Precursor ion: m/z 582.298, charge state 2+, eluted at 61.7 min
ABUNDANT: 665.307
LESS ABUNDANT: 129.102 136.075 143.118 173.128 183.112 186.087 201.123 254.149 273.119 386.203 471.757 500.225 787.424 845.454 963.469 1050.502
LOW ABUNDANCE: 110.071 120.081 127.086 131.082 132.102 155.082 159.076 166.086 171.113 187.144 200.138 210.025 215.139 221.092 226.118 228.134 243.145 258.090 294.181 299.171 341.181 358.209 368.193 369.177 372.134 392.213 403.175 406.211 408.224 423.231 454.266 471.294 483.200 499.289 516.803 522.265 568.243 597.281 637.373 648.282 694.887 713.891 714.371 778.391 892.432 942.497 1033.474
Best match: ISANLPC[Carbamidomethyl]NKF
Est. probability: 0.99
Could also be: none close
Calculated mass: 1162.5805 Da; Residues whose order the peaks leave open: P6-C7
Matched peaks:
mz,ion
120.081,imm. F
131.082,internal-SA-CO
159.076,internal-SA
166.086,y1+
173.128,a2+
183.112,b2-H2O+
186.087,internal-AN
200.138,internal-NL-CO
201.123,b2+
228.134,internal-NL
243.145,internal-NK
254.149,b3-H2O+
258.090,internal-PC[Carbamidomethyl]
273.119,internal-SAN
294.181,y2+
299.171,internal-ANL
358.209,a4+
368.193,b4-H2O+
369.177,b4-NH3+
372.134,internal-PC[Carbamidomethyl]N
386.203,b4+
403.175,internal-C[Carbamidomethyl]NK
408.224,y3+
471.294,a5+
499.289,b5+
500.225,internal-PC[Carbamidomethyl]NK
648.282,y5-NH3+
665.307,y5+
778.391,y6+
892.432,y7+
963.469,y8+
1033.474,y9-NH3+
1050.502,y9+

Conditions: The biological material was derived from Homo sapiens. Sample details: material: prefrontal cortex, sarkosyl-insoluble filament extract; clinical group: FTLD-TDP type C; extract: sarkosyl-insoluble, chymotrypsin digest; fraction: 4. Peptides were generated by digestion with chymotrypsin. Instrument used: Q Exactive Plus. Fragmentation used: HCD.